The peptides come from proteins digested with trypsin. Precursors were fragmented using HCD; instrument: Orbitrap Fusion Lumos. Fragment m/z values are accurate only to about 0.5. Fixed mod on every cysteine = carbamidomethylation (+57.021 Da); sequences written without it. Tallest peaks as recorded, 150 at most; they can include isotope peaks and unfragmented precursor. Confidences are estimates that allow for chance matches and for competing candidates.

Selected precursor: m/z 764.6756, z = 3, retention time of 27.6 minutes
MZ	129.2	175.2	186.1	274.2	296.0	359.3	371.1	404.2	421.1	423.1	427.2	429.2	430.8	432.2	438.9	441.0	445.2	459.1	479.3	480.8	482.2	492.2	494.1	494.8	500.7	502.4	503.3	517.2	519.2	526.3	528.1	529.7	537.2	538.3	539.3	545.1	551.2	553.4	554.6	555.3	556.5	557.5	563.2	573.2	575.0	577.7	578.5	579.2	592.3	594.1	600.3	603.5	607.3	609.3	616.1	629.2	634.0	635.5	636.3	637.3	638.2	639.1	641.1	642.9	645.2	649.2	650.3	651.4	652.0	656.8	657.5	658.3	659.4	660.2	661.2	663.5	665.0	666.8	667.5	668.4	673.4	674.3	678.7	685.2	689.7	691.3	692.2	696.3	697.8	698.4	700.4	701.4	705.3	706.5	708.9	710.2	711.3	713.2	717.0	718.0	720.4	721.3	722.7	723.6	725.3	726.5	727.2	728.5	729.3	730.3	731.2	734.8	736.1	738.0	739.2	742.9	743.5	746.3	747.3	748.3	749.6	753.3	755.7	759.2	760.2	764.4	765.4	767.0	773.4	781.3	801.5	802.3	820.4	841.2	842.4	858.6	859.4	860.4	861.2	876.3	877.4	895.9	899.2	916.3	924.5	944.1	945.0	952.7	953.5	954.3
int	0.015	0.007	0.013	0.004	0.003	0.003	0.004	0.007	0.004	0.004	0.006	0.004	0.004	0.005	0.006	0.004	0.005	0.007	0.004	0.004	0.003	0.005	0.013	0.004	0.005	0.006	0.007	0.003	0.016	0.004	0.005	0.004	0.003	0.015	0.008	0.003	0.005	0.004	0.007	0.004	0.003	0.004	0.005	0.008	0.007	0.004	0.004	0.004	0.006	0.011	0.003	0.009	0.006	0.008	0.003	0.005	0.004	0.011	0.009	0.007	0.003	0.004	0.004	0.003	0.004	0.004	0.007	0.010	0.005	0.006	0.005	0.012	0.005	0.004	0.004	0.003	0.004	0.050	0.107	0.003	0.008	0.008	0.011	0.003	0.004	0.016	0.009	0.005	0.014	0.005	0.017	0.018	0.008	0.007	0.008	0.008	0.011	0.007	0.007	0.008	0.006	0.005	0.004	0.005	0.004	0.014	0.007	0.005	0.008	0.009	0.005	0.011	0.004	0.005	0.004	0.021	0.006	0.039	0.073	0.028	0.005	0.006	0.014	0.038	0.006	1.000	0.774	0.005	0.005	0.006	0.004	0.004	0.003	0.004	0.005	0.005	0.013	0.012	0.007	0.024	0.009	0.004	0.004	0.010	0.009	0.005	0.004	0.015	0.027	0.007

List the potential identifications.
DSGKGGAGTQGGDEAQGQGDDRTK, 99%

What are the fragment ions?
404.2 is y3, 445.2 is b5, 519.2 is y4, 538.3 is y10(2+), 573.2 is b7, 651.4 is y12-H2O(2+), 691.3 is y6, 692.2 is y6 iso1, 726.5 is y23(3+), 859.4 is b10, 876.3 is y8, 877.4 is y8 iso1, 916.3 is b11, 924.5 is y19(2+), 952.7 is y20(2+)

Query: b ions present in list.
b5, b7, b10 and b11.

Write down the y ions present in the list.
y3, y4, y6, y8, y10, y19, y20 and y23.

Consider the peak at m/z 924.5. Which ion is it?
The identity of the m/z 924.5 peak is y19(2+): the last 19 residues (GAGTQGGDEAQGQGDDRTK), charge 2+.

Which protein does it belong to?
E3 ubiquitin-protein ligase TRIM56 (Trim56, Q80VI1), residues 379 to 402.